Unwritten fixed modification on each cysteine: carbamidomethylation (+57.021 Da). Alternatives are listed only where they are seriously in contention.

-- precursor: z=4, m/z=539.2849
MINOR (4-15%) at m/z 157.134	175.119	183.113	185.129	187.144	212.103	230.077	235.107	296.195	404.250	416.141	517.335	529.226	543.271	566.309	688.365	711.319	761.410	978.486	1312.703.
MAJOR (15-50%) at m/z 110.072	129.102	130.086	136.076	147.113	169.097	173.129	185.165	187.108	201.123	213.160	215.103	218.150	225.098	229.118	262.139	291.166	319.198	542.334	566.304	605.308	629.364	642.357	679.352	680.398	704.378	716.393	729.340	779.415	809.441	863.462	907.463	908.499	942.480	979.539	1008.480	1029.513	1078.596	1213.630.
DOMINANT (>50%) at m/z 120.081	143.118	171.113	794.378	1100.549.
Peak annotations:
- y1 +K, 147.11
- y2 +A, 218.15
- y3 +T, 319.20
- y6 +SHV, 642.36
- y7 +H, 779.42
- y8 +Y, 942.48
- y9 +S, 1029.51
- y10 +A, 1100.55
- y11 +L, 1213.63
- y12 +V, 1312.70
- b2 +VT, 201.12
- b7, 729.34
- y1-H2O, 129.10
- y1-NH3, 130.09
- y7-H2O, 761.41
- b2-H2O, 183.11
- b3-H2O, 296.20
- a2, 173.13
- internal-NDAD, 416.14
- imm(H), 110.07
- imm(Y), 136.08
Sequences that fit:
1. VTLNDADIVLASYHSHVTAK 0.99
Molecular formula: C95H152N26O31
Mass error: -0.6 ppm
Bonds covered: 12 of 19
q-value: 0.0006
Precursor neutral mass: 2153.110 Da

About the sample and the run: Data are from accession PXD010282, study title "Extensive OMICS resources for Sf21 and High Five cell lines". The study's record names Spodoptera frugiperda and Trichoplusia ni. Conditions of this sample: strain: Sf21; material: cells; extract: tryptic peptides, high pH reversed-phase prefractionated; method: MaxQuant Andromeda peak list, HCD FTMS. Proteins were subjected to digestion with trypsin. The software merged each recognised isotope cluster into one peak at charge 1.